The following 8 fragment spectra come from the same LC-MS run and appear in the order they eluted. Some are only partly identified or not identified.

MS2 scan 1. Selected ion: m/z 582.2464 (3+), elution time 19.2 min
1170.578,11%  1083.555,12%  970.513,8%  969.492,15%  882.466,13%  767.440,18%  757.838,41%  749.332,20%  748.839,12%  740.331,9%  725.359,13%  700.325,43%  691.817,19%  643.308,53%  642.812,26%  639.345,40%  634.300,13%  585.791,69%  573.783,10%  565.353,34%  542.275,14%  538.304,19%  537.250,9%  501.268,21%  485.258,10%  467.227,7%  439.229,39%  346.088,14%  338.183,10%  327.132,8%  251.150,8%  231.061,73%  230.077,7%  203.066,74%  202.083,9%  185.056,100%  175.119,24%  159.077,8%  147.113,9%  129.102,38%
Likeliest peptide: DDDN(+0.98)NSNSDKTVTYR
Confidence: fair
Other possibilities: DDDNN(+0.98)SNSDKTVTYR (speculative)
Precursor neutral mass: 1743.717 Da
Annotated peaks (best match): 175.119 -> y1, 202.083 -> internal-NS, 203.066 -> a2, 230.077 -> internal-N(+0.98)N, 231.061 -> b2, 338.183 -> y2, 346.088 -> b3, 439.229 -> y3, 485.258 -> y8++, 538.304 -> y4, 542.275 -> y9++, 585.791 -> y10++, 634.300 -> y11-NH3++, 639.345 -> y5, 642.812 -> y11++, 691.817 -> y12-NH3++, 700.325 -> y12++, 748.839 -> y13-H2O++, 749.332 -> y13-NH3++, 757.838 -> y13++, 767.440 -> y6, 882.466 -> y7, 969.492 -> y8, 1170.578 -> y10

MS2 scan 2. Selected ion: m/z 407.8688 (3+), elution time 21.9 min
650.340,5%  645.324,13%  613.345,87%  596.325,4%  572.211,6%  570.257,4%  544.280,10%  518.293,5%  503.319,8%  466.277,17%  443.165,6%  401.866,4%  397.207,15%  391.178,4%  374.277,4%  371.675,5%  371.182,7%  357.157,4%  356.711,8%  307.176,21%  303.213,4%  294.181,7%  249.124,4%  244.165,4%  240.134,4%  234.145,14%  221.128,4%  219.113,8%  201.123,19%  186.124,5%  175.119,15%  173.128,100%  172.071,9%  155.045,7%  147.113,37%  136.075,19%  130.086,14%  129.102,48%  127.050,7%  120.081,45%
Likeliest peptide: C(+39.99)GKGGEFEKVK
Confidence: tentative
Precursor neutral mass: 1220.585 Da
Annotated peaks: 120.081 -> imm F, 129.102 -> y1-H2O, 130.086 -> y1-NH3, 147.113 -> y1, 374.277 -> y3, 401.866 -> prec-H2O+++, 443.165 -> b5, 503.319 -> y4, 572.211 -> b6

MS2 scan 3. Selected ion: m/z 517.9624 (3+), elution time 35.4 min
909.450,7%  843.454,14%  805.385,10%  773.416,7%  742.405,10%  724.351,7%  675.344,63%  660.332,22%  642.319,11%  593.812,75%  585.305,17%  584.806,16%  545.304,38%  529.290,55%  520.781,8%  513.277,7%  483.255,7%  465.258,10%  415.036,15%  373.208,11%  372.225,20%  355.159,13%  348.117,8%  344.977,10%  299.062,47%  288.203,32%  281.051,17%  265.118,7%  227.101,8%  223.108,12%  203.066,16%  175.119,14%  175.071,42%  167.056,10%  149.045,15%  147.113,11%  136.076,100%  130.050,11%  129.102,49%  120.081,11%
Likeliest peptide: LKPEQITQ(+0.98)IQPQK
Confidence: tentative
Other possibilities: LKPEQITQIQ(+0.98)PQK (speculative); LKPEQITQIQPQ(+0.98)K (speculative)
Precursor neutral mass: 1550.865 Da
Annotated peaks (best match): 129.102 -> y1-H2O, 147.113 -> y1, 372.225 -> y3, 483.255 -> y4-NH3, 742.405 -> y6, 843.454 -> y7

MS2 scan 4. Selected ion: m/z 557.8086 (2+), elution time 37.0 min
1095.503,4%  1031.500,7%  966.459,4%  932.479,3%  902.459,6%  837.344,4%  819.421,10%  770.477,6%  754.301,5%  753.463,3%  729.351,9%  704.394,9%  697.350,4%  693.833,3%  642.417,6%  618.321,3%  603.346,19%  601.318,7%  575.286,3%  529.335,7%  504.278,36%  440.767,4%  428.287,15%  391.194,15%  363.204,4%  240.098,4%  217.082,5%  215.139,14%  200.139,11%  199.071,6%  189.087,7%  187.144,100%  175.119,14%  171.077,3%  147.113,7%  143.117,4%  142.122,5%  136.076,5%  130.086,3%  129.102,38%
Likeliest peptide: N(+0.98)TQQLTPAIK
Confidence: good
Molecular formula: C48H83N13O17
Precursor neutral mass: 1113.603 Da
Annotated peaks: 129.102 -> y1-H2O, 130.086 -> y1-NH3, 147.113 -> y1, 189.087 -> a2, 199.071 -> b2-H2O, 217.082 -> b2, 428.287 -> y4, 440.767 -> y8-H2O++, 529.335 -> y5, 642.417 -> y6, 770.477 -> y7

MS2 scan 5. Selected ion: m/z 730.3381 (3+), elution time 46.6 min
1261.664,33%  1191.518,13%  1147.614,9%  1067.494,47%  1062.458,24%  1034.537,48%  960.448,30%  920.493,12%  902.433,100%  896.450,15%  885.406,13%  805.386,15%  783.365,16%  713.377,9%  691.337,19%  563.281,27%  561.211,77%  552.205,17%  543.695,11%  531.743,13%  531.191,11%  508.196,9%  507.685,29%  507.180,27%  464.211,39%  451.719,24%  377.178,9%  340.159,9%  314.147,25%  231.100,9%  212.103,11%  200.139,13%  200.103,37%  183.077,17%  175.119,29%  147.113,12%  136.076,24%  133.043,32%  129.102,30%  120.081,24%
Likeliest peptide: FDKSFGTITEC(+57.02)PNQVSSDR as its M+1 isotope
Confidence: firm
Molecular formula: C92H142N26O34S
Precursor neutral mass: 2187.992 Da (M+1 peak)
Annotated peaks: 120.081 -> imm F, 133.043 -> imm C(cam), 175.119 -> y1, 340.159 -> internal-PNQ, 377.178 -> y3, 451.719 -> y8++, 464.211 -> y4, 531.743 -> y9++, 563.281 -> y5, 691.337 -> y6, 783.365 -> b7, 805.386 -> y7, 885.406 -> y8-NH3, 896.450 -> b8, 902.433 -> y8, 1062.458 -> y9, 1191.518 -> y10

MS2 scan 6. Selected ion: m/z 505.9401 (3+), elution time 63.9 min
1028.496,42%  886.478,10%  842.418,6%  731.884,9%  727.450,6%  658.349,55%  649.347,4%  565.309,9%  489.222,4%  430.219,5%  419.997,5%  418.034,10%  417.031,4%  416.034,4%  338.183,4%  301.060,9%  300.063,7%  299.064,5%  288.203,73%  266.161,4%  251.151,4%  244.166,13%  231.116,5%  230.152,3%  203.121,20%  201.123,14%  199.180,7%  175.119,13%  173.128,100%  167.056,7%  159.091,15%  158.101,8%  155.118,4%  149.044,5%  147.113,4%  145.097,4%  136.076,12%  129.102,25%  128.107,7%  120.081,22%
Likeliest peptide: TVWSRPWLSDIR
Confidence: fair
Precursor neutral mass: 1514.798 Da
Annotated peaks: 159.091 -> imm W, 173.128 -> a2, 175.119 -> y1, 201.123 -> b2, 288.203 -> y2, 430.219 -> internal-WSR, 565.309 -> y9++, 649.347 -> y10-H2O++, 658.349 -> y10++, 886.478 -> y7

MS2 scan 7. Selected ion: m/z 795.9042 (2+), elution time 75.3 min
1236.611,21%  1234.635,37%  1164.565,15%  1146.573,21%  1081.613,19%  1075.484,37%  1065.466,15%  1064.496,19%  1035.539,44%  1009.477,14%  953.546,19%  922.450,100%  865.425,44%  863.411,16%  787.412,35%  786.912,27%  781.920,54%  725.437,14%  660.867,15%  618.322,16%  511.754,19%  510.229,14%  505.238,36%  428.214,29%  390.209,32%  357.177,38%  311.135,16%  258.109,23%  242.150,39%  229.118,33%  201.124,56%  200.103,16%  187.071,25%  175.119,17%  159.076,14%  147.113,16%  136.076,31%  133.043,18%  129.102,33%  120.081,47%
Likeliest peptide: no confident match
Precursor neutral mass: 1589.794 Da

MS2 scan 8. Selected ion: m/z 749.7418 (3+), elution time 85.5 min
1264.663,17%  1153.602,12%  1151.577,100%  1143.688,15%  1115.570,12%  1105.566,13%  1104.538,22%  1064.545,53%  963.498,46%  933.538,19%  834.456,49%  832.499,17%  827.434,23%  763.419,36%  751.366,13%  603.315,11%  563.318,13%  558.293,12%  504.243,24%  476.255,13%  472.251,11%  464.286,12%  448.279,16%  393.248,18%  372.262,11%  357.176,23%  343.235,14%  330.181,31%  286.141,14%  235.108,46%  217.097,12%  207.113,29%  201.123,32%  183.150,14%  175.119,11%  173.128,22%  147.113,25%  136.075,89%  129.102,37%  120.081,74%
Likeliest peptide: VRTN(+0.98)IGNAYNPLTGIFTAPVK
Confidence: speculative
Precursor neutral mass: 2246.204 Da
Annotated peaks: 120.081 -> b2-NH3++, 129.102 -> y1-H2O, 136.075 -> imm Y, 147.113 -> y1, 286.141 -> internal-N(+0.98)IG, 343.235 -> y3, 472.251 -> b4, 827.434 -> b8, 832.499 -> y8, 933.538 -> y9, 1104.538 -> b10, 1143.688 -> y11

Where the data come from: The sample was obtained from Dicentrarchus labrax. Sample conditions: material: blood serum. Protein cleavage by trypsin. For these measurements the instrument was Orbitrap Exploris 480.